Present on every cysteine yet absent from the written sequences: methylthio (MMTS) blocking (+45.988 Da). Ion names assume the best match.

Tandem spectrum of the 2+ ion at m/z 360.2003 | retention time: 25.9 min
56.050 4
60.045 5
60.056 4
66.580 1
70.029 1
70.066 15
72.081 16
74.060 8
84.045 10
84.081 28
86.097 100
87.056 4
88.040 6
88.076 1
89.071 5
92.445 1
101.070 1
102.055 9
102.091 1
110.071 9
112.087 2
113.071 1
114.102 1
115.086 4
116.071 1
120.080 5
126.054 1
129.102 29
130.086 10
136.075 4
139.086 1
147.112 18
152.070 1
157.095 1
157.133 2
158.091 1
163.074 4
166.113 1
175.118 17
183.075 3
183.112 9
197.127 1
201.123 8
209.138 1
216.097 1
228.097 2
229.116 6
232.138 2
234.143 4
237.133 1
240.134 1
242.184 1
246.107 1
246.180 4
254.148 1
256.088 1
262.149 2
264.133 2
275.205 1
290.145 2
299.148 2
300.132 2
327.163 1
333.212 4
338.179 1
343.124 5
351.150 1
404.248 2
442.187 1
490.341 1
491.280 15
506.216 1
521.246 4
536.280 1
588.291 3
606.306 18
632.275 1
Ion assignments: 147.112 = y1 | 246.180 = y2 | 333.212 = y3 | 404.248 = y4 | 491.280 = y5 | 606.306 = y6 | 229.116 = b2 | 129.102 = y1-H2O | 130.086 = y1-NH3 | 588.291 = y6-H2O | 201.123 = a2 | 228.097 = internal SAS-H2O | 246.107 = internal SAS | 60.045 = imm. S | 72.081 = imm. V | 84.081 = imm. K-NH3 | 86.097 = imm. L/I | 88.040 = imm. D
Possible sequences:
- LDSASVK | confident, 99%
PTMs: none | Monoisotopic mass: 718.3861 Da | Intensity explained: 60% | Bonds covered: 6 of 6 | Protein: U3 small nucleolar RNA-associated protein 6 (UTP6, Q02354) | Position in protein: 398-404 | Protein's organism: Saccharomyces cerevisiae | Observed mass: 718.386 Da | Order not shown by the fragments: none

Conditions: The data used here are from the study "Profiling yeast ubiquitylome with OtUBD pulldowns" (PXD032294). The sample was taken from Saccharomyces cerevisiae. Sample details: material: whole cell lysate, affinity pulldown eluate; medium: YPD; time: mid-exponential phase. The protein sample was treated with trypsin for digestion. Measured on Q Exactive.